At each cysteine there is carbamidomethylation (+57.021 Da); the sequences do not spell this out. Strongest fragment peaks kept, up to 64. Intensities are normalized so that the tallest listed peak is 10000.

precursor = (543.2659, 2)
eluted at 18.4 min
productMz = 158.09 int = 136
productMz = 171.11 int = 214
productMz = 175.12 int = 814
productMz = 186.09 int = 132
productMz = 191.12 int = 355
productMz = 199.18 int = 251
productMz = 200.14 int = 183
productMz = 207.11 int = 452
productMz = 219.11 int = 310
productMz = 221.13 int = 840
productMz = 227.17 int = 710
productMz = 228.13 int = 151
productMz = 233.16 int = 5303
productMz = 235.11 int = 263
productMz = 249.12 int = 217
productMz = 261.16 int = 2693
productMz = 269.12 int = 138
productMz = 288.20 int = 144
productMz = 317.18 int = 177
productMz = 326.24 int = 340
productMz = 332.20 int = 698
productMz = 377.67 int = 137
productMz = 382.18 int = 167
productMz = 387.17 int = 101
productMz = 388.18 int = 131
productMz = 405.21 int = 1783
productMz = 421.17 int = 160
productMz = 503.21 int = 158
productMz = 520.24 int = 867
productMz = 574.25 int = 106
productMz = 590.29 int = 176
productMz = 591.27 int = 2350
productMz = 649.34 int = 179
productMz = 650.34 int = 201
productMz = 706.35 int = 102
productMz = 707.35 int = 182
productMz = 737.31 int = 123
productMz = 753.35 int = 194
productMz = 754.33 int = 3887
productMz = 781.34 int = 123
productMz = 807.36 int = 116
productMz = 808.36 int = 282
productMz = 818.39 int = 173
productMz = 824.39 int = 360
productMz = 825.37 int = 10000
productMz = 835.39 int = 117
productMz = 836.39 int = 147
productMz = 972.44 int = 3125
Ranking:
  IFAYADTQ(deam)R: firm, 98%
Modifications: deamidation on Q8
Monoisotopic mass: 1084.5189 Da
Precursor mass error: -1.5 ppm
Intensity explained: 85%
Backbone bonds with an ion: 7 of 8
Order taken from the database: T7-Q8
Fragment matches:
m/z 825.37: y7
m/z 233.16: a2
m/z 754.33: y6
m/z 972.44: y8
m/z 261.16: b2
m/z 591.27: y5
m/z 405.21: y3
m/z 520.24: y4
m/z 175.12: y1
m/z 332.20: b3
m/z 207.11: AY-CO internal
m/z 191.12: FA-CO internal
m/z 219.11: FA internal
m/z 235.11: AY internal
m/z 382.18: FAY internal
m/z 421.17: AYAD internal
m/z 503.21: y4-NH3
m/z 377.67: y6++
m/z 158.09: y1-NH3
m/z 388.18: y3-NH3
m/z 737.31: y6-NH3
m/z 807.36: y7-H2O
m/z 574.25: y5-NH3

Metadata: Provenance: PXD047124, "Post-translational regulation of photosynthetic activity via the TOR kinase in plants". Sample: Nicotiana benthamiana. Sample conditions: material: leaf; treatment: AZD-8055 (TOR inhibitor); dose: 10 µM. Peptides were generated by digestion with trypsin. Spectra were acquired by HCD fragmentation; the instrument was Q Exactive.